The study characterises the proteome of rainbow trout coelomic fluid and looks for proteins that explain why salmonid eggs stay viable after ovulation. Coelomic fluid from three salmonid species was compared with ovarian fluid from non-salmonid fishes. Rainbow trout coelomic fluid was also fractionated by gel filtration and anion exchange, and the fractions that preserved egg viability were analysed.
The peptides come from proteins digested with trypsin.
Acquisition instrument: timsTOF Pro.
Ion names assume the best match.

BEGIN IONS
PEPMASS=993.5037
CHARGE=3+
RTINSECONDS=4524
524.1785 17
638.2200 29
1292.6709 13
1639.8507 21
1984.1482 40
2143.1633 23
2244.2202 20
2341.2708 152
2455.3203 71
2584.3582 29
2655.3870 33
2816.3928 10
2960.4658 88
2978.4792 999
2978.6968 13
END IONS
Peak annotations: y19 = 2143.1633; y20 = 2244.2202; y21 = 2341.2708; y22 = 2455.3203; y23 = 2584.3582; y23 2+ = 1292.6709; y24 = 2655.3870; b4 = 524.1785; b5 = 638.2200; precursor = 2978.4792
Best match: YC(cam)AENPTC(cam)PAELVRPIHELAIQAVAR (prob. 60%)